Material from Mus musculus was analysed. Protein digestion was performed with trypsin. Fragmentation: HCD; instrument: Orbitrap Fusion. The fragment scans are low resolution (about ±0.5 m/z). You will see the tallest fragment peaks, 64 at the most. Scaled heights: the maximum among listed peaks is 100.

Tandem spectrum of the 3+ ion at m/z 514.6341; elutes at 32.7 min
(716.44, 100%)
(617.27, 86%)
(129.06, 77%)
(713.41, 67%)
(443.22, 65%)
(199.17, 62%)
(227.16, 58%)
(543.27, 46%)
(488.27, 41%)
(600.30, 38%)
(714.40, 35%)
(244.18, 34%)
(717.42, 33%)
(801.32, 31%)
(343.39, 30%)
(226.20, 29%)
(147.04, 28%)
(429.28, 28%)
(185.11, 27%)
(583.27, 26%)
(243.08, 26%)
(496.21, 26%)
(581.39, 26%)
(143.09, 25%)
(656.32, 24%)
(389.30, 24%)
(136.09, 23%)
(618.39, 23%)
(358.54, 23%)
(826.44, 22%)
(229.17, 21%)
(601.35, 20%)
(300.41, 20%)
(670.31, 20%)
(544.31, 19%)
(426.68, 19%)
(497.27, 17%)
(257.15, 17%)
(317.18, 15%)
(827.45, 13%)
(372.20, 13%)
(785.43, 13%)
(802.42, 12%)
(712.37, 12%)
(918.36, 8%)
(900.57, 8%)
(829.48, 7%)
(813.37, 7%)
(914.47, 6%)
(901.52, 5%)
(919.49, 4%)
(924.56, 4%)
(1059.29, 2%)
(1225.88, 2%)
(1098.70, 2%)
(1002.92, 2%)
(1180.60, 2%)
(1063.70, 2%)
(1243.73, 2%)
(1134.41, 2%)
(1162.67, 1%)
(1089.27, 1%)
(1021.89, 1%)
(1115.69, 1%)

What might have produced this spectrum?
- GLKEGDLIVEVNKK (prob. 99%)

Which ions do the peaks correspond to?
129.06 [y1-H2O] | 143.09 [a2] | 147.04 [y1] | 243.08 [b5++] | 257.15 [y2-H2O] | 372.20 [y3-NH3 or y10+++] | 389.30 [y3] | 488.27 [y4] | 583.27 [b6-NH3] | 600.30 [b6] | 617.27 [y5] | 618.39 [y5 isotope] | 713.41 [b7] | 714.40 [b7 isotope] | 716.44 [y6] | 717.42 [y6 isotope] | 826.44 [b8] | 827.45 [b8 isotope] | 829.48 [y7] | 924.56 [y8-H2O] | 1243.73 [y11]